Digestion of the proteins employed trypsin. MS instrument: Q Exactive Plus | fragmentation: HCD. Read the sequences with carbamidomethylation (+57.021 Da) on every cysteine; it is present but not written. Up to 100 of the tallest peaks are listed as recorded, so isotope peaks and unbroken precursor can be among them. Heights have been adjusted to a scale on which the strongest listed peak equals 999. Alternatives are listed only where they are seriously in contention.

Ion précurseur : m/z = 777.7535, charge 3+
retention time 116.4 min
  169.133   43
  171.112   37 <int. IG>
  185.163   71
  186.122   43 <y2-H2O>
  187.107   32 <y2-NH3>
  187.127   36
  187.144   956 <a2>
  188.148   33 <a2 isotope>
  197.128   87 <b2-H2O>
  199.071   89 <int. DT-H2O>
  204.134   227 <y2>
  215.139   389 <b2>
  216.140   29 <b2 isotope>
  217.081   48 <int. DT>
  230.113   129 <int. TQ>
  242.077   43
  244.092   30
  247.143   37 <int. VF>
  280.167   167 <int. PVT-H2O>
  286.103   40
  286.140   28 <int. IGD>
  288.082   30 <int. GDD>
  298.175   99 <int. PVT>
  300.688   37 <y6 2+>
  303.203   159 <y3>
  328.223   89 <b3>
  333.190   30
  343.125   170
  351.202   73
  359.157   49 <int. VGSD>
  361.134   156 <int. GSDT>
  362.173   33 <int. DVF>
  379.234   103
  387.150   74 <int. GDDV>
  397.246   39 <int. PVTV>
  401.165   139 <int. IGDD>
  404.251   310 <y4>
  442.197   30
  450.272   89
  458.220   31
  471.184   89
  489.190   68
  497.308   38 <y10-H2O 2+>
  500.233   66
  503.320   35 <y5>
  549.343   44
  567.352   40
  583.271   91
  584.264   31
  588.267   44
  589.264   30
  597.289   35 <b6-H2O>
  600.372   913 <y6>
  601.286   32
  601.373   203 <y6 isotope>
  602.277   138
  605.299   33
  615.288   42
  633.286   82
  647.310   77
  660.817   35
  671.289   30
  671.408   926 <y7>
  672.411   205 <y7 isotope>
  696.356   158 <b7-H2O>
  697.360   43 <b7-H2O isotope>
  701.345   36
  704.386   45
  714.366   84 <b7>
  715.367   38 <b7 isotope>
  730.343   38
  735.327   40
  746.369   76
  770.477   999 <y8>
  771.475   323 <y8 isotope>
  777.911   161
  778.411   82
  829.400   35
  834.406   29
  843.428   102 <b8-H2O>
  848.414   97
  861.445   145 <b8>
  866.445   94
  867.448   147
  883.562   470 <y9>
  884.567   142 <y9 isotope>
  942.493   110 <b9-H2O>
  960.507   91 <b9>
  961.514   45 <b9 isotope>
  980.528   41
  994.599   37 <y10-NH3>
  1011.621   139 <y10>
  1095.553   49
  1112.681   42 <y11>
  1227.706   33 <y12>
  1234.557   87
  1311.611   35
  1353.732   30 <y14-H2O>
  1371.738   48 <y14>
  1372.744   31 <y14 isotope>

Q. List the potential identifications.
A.
#1 TIIGDDVFVGSDTQLVAPVTVGK - 99%